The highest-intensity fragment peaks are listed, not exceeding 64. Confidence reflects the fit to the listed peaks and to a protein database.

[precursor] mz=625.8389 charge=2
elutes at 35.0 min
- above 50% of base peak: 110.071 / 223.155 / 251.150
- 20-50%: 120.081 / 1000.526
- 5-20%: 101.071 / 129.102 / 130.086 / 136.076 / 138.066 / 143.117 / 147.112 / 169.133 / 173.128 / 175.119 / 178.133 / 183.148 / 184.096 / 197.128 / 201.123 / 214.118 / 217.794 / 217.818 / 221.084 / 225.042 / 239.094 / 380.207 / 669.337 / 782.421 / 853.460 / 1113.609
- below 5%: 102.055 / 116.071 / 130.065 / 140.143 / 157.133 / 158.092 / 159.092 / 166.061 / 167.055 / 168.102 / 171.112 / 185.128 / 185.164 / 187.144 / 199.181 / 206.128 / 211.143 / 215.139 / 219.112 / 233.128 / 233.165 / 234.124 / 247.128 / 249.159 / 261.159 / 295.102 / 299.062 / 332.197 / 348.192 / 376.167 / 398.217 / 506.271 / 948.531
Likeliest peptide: HLFALYIMSR (almost certain)
Modifications: none
Elemental formula: C59H91N15O13S
Calculated mass: 1249.6641 Da
Mass error: -0.7 ppm
Explained intensity: 64%
Cleavages seen: 7 of 9
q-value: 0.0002
Protein match: Palmitoyl thioesterase CPT1C (Cpt1c, Q8BGD5)
Residues: 651-660
Organism: Mus musculus
Observed mass: 1249.663 Da
Residues whose order the peaks leave open: I7-S9
Labelled peaks: imm. H (110.07), imm. F (120.08), imm. Y (136.08), AL-CO internal (157.13), y1-NH3 (158.09), y1 (175.12), AL internal (185.13), FA internal (219.11), a2 (223.16), LF-CO internal (233.17), b2 (251.15), LF internal (261.16), LFA internal (332.20), ALY internal (348.19), y3-NH3 (376.17), b3-H2O (380.21), b3 (398.22), y4 (506.27), y5 (669.34), y6 (782.42), y7 (853.46), y8 (1000.53), y9 (1113.61)

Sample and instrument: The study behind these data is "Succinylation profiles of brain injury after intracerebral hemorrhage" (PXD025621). The sample is from Mus musculus. Brain tissue lysed in urea buffer with nicotinamide and trichostatin A, trypsin-digested, succinyllysine peptides enriched with antibody beads, C18 ZipTip desalting; EASY-nLC 1200 reverse-phase gradient, Q Exactive HF(-X) data-dependent HCD, label-free quantification. The sample: strain: C57BL/6; material: brain tissue; treatment: sham (saline injection); time: 3 days after surgery; extract: succinyllysine-enriched peptides. The digest was prepared with trypsin. Acquisition details: instrument Q Exactive HF, fragmentation HCD.